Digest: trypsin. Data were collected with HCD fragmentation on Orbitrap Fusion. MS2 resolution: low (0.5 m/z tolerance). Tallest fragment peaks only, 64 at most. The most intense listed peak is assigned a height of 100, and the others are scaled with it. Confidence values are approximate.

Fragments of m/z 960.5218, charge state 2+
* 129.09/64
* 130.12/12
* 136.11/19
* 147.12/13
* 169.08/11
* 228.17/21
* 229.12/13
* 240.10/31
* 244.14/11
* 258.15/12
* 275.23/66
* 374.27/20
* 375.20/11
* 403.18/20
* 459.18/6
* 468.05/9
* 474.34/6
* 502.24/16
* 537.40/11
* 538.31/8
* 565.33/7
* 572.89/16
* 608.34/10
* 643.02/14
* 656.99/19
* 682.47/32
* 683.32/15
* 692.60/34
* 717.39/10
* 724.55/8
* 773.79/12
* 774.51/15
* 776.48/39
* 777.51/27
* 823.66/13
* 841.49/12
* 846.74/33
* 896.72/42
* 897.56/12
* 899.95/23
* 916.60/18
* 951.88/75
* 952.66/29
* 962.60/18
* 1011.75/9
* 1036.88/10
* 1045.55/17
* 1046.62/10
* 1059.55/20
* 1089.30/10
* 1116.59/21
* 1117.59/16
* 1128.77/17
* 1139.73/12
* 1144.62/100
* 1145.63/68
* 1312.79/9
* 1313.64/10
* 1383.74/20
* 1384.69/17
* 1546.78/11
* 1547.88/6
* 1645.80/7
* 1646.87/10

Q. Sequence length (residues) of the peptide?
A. 17 amino acid residues.

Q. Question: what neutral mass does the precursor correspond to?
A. Neutral mass = 2 × (m/z − 1.00728) = 1919.029 Da.

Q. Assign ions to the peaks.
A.
- 147.12: y1 +K
- 275.23: y2 +K
- 374.27: y3 +V
- 537.40: y4 +Y
- 608.34: y5 +A
- 776.48: y7 +PA
- 682.47: y12++
- 846.74: y15++ +VND
- 229.12: b2 +VE
- 841.49: b7
- 1045.55: b9 +GF
- 1144.62: b10 +V
- 572.89: b10++
- 1312.79: b12 +PA
- 656.99: b12++
- 1383.74: b13 +A
- 692.60: b13++
- 1546.78: b14 +Y
- 1645.80: b15 +V
- 823.66: b15++
- 129.09: y1-H2O
- 258.15: y2-NH3
- 1116.59: a10
- 951.88: prec-H2O++
- 136.11: immonium Y
- 1046.62: b9 isotope
- 1145.63: b10 isotope
- 1384.69: b13 isotope
- 1547.88: b14 isotope

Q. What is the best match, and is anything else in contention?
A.
#1 VEVNDRQGFVPAAYVKK - very strong

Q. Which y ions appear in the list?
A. y1, y2, y3, y4, y5, y7, y12 and y15.